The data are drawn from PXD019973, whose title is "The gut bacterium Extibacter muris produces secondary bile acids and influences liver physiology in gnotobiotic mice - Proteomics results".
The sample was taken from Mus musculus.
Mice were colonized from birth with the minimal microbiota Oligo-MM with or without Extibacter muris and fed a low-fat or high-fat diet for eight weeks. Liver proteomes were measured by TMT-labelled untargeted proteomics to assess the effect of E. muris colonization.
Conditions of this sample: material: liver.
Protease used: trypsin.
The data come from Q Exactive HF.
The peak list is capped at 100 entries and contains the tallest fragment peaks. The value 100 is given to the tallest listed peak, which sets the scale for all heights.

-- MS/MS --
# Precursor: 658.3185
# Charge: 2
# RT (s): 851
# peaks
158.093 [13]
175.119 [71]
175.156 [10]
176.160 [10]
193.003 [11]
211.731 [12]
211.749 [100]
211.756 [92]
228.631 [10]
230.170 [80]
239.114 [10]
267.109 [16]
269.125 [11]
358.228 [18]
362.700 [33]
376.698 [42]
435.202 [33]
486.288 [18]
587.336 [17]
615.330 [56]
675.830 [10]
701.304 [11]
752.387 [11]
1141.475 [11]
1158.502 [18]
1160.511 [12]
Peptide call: [+229.1629]-QQEHEMER
Posterior probability: 0.99
PTMs: a TMT 6/10/11-plex tag on the N-terminus
Elemental formula: C50[13C]4H87N16[15N]O19S
Precursor mass error: +2.7 ppm
Matched intensity: 50%
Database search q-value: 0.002
Protein's organism: Mus musculus
Order not fixed by the main ion series: M6-E7
Matched peaks: 230.170 is whole tag, 175.119 is y1, 615.330 is b3, 376.698 is b4^2, 435.202 is y3, 358.228 is b1, 486.288 is b2, 587.336 is a3, 158.093 is y1-17, 701.304 is y5, 752.387 is b4